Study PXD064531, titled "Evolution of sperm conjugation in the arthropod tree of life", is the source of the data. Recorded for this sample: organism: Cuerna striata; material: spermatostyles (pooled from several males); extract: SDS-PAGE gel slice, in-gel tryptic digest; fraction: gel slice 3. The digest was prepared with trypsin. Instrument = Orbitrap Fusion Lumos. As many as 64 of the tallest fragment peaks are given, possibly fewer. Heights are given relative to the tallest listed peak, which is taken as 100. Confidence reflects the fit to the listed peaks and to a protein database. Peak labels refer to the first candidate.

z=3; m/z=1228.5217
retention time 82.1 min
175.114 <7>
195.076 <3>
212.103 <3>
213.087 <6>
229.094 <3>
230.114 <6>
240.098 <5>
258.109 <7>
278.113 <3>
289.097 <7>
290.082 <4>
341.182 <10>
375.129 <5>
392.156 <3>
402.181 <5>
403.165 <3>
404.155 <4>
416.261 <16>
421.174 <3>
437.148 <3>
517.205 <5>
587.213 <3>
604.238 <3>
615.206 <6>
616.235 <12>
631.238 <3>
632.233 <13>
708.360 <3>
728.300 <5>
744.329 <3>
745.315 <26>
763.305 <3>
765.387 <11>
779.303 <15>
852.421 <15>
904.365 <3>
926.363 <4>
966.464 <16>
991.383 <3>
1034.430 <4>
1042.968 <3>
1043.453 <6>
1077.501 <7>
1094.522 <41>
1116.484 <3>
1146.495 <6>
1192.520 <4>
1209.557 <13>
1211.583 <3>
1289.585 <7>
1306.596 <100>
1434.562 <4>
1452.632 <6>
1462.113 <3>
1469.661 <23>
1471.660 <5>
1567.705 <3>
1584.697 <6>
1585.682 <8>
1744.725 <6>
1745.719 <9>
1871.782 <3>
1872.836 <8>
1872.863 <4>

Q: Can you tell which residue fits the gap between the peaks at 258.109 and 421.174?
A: Spacing 163.065 -> tyrosine (Y), residue mass 163.063.

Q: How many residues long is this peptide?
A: Residue count: 30.

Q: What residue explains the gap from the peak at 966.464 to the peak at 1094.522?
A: Gap of 128.058 observed, consistent with residue mass 128.059 for glutamine (Q).

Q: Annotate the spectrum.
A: 416.261 y(4), 708.360 y(6) +YE, 765.387 y(7) +G, 852.421 y(8) +S, 966.464 y(9) +N, 1094.522 y(10) +Q, 1209.557 y(11) +D, 1306.596 y(12) +P, 1469.661 y(13) +Y, 1584.697 y(14) +D, 1744.725 y(15) +C(+57.02), 1872.836 y(16) +K, 1042.968 y(18)²⁺ +PD, 1116.484 y(19)²⁺ +F, 258.109 b(2) +QE, 421.174 b(3) +Y, 1077.501 y(10)-NH3, 1192.520 y(11)-NH3, 1289.585 y(12)-NH3, 1452.632 y(13)-NH3, 1034.430 y(18)-NH3²⁺, 240.098 b(2)-H2O, 403.165 b(3)-H2O, 517.205 b(4)-H2O, 631.238 b(5)-H2O, 632.233 b(5)-NH3, 744.329 b(6)-H2O, 745.315 b(6)-NH3, 904.365 b(7)-H2O, 1146.495 b(9)-NH3, 1434.562 b(11)-H2O, 230.114 a(2), 213.087 internal-PD, 229.094 internal-NN, 278.113 internal-YN, 289.097 internal-C(+57.02)Q, 290.082 internal-C(+57.02)E, 341.182 internal-PDK, 392.156 internal-YNN, 402.181 internal-LC(+57.02)Q, 437.148 internal-C(+57.02)EF, 779.303 internal-PDKC(+57.02)DY, 1745.719 y(15) M+1

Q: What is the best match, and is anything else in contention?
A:
* QEYNNLC(+57.02)QLC(+57.02)EFPDKC(+57.02)DYPDQNSGYEGALR - firm, 99%